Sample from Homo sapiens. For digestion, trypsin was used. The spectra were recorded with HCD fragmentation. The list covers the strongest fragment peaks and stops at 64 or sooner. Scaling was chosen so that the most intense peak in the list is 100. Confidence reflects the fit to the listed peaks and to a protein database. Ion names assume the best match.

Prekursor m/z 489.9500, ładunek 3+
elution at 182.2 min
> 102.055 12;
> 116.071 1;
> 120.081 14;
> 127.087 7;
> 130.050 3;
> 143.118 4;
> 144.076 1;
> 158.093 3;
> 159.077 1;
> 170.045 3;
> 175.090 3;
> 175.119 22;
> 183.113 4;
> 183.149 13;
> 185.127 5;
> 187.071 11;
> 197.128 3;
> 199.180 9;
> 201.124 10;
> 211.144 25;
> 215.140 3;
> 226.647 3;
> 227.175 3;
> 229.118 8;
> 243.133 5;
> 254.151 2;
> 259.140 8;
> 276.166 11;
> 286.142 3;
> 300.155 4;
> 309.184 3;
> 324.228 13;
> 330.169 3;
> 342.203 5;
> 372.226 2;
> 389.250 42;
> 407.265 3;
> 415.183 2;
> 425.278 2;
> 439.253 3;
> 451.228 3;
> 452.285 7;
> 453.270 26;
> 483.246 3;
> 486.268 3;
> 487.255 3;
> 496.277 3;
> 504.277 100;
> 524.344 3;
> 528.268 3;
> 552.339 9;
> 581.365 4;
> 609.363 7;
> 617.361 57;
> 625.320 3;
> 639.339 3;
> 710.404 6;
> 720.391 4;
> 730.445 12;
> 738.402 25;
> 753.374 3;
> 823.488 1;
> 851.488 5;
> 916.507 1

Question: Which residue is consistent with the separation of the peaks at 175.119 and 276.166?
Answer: Gap of 101.047 observed, consistent with residue mass 101.048 for threonine (T).

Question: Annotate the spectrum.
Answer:
y1 +R: 175.119
y2 +T: 276.166
y3 +L: 389.250
y4 +D: 504.277
y5 +L: 617.361
y5(2+): 309.184
y6 +L: 730.445
y8 +GE: 916.507
b2 +PL: 211.144
b3 +I: 324.228
b4 +E: 453.270
b5 +V: 552.339
b6 +G: 609.363
b7 +E: 738.402
b8 +L: 851.488
y1-NH3: 158.093
y2-NH3: 259.140
y3-NH3: 372.226
y4-H2O: 486.268
y4-NH3: 487.255
b7-H2O: 720.391
a2: 183.149
a4: 425.278
a5: 524.344
a6: 581.365
a7: 710.404
a8: 823.488
int GE-CO: 159.077
int GE: 187.071
int LT-H2O: 197.128
int LI-CO: 199.180
int EV-CO: 201.124
int LT: 215.140
int LI: 227.175
int EV: 229.118
int IE: 243.133
int EVG: 286.142
int GEL: 300.155
int DLT: 330.169
int IEV: 342.203
int EVGE: 415.183
Imm-E: 102.055

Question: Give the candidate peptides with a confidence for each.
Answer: PLIEVGELLDLTR (very strong)

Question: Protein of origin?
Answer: 182 kDa tankyrase-1-binding protein (TNKS1BP1, Q9C0C2), residues 390 to 402.